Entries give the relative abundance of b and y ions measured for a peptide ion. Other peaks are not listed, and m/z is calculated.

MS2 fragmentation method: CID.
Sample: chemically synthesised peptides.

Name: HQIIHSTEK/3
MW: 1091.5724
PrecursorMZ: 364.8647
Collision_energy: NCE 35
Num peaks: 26
133.566 2 b2++
147.113 58 y1
189.105 4 y3++
190.108 2 b3++
232.621 22 y4++
246.650 10 b4++
266.125 21 b2
276.155 20 y2
301.151 92 y5++
315.180 124 b5++
357.693 47 y6++
358.696 999 b6++
377.203 16 y3
379.209 46 b3
409.219 37 b7++
414.235 35 y7++
464.235 131 y4
473.741 156 b8++
478.264 34 y8++
492.293 56 b4
601.294 28 y5
629.352 9 b5
714.378 1 y6
716.384 1 b6
817.432 1 b7
827.462 1 y7

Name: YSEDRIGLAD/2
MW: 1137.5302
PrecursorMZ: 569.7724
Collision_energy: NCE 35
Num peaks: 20
205.082 40 y2
251.103 57 b2
318.166 28 y3
326.140 8 b5++
375.187 36 y4
380.145 13 b3
380.203 13 y7++
411.193 20 b7++
444.725 79 y8++
495.172 205 b4
503.254 999 b9++
644.373 49 y6
651.273 54 b5
759.400 124 y7
764.357 52 b6
821.379 25 b7
888.442 126 y8
934.463 41 b8
975.474 58 y9
1005.500 37 b9

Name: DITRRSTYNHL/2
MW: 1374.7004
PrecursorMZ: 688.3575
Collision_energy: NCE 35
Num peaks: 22
229.118 5 b2
269.161 31 y2
330.166 9 b3
365.204 10 b6++
383.204 19 y3
415.728 8 b7++
486.267 30 b4
497.259 30 b8++
523.778 9 y8++
546.267 18 y4
554.281 182 b9++
574.302 88 y9++
622.810 537 b10++
630.844 999 y10++
642.368 73 b5
647.315 33 y5
729.400 2 b6
734.347 25 y6
830.448 11 b7
890.448 29 y7
993.511 22 b8
1107.554 10 b9

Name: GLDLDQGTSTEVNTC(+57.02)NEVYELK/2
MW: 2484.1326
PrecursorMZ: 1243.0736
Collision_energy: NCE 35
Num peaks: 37
389.239 23 y3
399.224 9 b4
514.251 31 b5
552.303 140 y4
642.309 39 b6
651.371 69 y5
699.331 25 b7
749.348 10 y12++
780.414 26 y6
799.872 13 y13++
800.378 68 b8
843.388 11 y14++
887.411 50 b9
894.457 117 y7
986.452 163 y17++
988.458 71 b10
1043.965 42 y18++
1054.487 233 y8
1100.507 88 y19++
1117.501 135 b11
1155.535 342 y9
1214.563 35 y21++
1216.569 366 b12
1269.578 999 y10
1330.612 96 b13
1368.646 615 y11
1431.660 65 b14
1497.689 336 y12
1591.690 36 b15
1598.737 316 y13
1685.769 318 y14
1705.733 37 b16
1786.816 75 y15
1834.776 31 b17
1843.838 272 y16
1933.844 114 b18
1971.896 31 y17

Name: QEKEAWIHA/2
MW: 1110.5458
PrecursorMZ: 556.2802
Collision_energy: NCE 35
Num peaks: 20
227.114 470 y2
258.108 60 b2
258.127 60 b4++
299.161 10 y5++
340.198 219 y3
386.203 28 b3
427.730 183 y7++
443.227 42 b7++
492.251 41 y8++
511.756 999 b8++
515.246 47 b4
526.277 290 y4
586.283 34 b5
597.314 205 y5
726.357 191 y6
772.362 41 b6
854.452 173 y7
885.446 151 b7
983.495 12 y8
1022.505 3 b8

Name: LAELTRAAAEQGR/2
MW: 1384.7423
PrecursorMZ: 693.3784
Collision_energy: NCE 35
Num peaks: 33
232.140 31 y2
314.171 135 b3
316.162 4 y6++
351.680 3 y7++
360.199 599 y3
378.224 1 b7++
413.743 6 b8++
427.255 27 b4
429.731 44 y8++
449.261 9 b9++
480.254 62 y9++
489.242 132 y4
513.783 6 b10++
528.303 86 b5
536.797 917 y10++
560.279 280 y5
577.812 5 b11++
601.318 80 y11++
606.323 22 b12++
631.316 368 y6
636.836 103 y12++
684.404 394 b6
702.353 534 y7
755.441 79 b7
826.478 249 b8
858.454 14 y8
897.515 282 b9
959.502 17 y9
1026.558 999 b10
1072.586 5 y10
1154.616 143 b11
1201.628 2 y11
1211.638 222 b12

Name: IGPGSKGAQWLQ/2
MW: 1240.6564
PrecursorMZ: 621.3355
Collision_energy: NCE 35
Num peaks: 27
260.160 91 y2
268.166 3 b3
299.171 9 b7++
325.187 18 b4
398.719 8 b9++
412.219 21 b5
446.240 78 y3
459.246 5 y8++
487.756 12 y9++
491.759 200 b10++
536.283 999 y10++
540.314 133 b6
548.301 476 b11++
564.793 290 y11++
574.298 46 y4
597.336 26 b7
645.336 6 y5
668.373 76 b8
702.357 34 y6
796.431 177 b9
830.452 39 y7
917.484 40 y8
974.505 20 y9
982.510 233 b10
1071.558 13 y10
1095.595 430 b11
1128.580 9 y11

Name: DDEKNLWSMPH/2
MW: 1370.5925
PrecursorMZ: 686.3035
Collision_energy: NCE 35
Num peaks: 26
231.061 17 b2
253.130 219 y2
329.144 34 y5++
358.167 64 b6++
360.104 43 b3
384.170 118 y3
385.686 31 y6++
451.206 36 b7++
471.202 267 y4
488.199 64 b4
506.755 131 y8++
560.242 189 b9++
571.277 606 y9++
602.242 162 b5
628.790 999 y10++
657.281 574 y5
715.326 167 b6
770.365 193 y6
884.408 228 y7
901.405 227 b7
988.437 92 b8
1012.503 57 y8
1119.478 163 b9
1141.546 23 y9
1216.530 148 b10
1256.573 4 y10

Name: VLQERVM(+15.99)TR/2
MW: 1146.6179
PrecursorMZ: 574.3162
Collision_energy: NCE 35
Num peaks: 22
175.119 604 y1
213.160 178 b2
276.167 151 y2
313.685 48 b5++
339.689 858 y5++
341.218 272 b3
363.219 190 b6++
404.211 170 y6++
423.202 105 y3
436.737 228 b7++
468.240 388 y7++
470.261 265 b4
487.260 265 b8++
522.270 334 y4
524.782 679 y8++
626.362 365 b5
678.372 316 y5
725.430 283 b6
807.414 61 y6
872.466 171 b7
935.473 32 y7
973.514 999 b8

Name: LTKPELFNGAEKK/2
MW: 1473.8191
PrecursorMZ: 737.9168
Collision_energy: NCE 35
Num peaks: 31
215.139 3 b2
275.208 72 y2
323.680 17 y6++
343.234 45 b3
397.214 28 y7++
404.250 34 y3
415.245 7 b7++
440.287 45 b4
472.266 11 b8++
475.287 29 y4
518.277 26 y9++
532.309 75 y5
536.295 59 b10++
566.803 111 y10++
569.329 15 b5
630.851 529 y11++
646.352 77 y6
664.864 120 b12++
681.375 109 y12++
682.413 103 b6
793.420 92 y7
829.482 36 b7
906.504 69 y8
943.525 50 b8
1000.546 17 b9
1035.547 44 y9
1071.583 29 b10
1132.600 999 y10
1200.626 149 b11
1260.695 11 y11
1328.721 92 b12

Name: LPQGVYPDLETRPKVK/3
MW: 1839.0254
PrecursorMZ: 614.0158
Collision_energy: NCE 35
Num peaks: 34
211.144 37 b2
236.168 1 y4++
246.181 10 y2
314.219 5 y5++
339.203 35 b3
364.742 77 y6++
374.276 2 y3
396.224 31 b4
429.264 11 y7++
471.329 22 y4
485.806 586 y8++
495.293 99 b5
591.846 438 y10++
627.430 9 y5
658.356 67 b6
673.377 492 y11++
685.359 16 b12++
722.912 162 y12++
728.478 23 y6
733.886 24 b13++
751.422 999 y13++
755.409 13 b7
797.933 112 b14++
815.452 596 y14++
857.520 67 y7
863.978 97 y15++
870.436 232 b8
970.604 13 y8
983.520 6 b9
1085.631 1 y9
1112.562 36 b10
1182.684 18 y10
1369.711 3 b12
1594.859 1 b14

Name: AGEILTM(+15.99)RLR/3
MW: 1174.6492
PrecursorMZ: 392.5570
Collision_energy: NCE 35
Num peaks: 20
129.066 305 b2
175.119 112 y1
222.656 19 y3++
258.108 185 b3
288.203 42 y2
296.173 74 y4++
346.697 246 y5++
371.193 459 b4
403.239 550 y6++
444.304 48 y3
444.734 60 b8++
459.781 827 y7++
484.277 218 b5
524.303 999 y8++
552.813 681 y9++
585.324 41 b6
591.340 6 y4
692.387 10 y5
732.360 12 b7
805.471 3 y6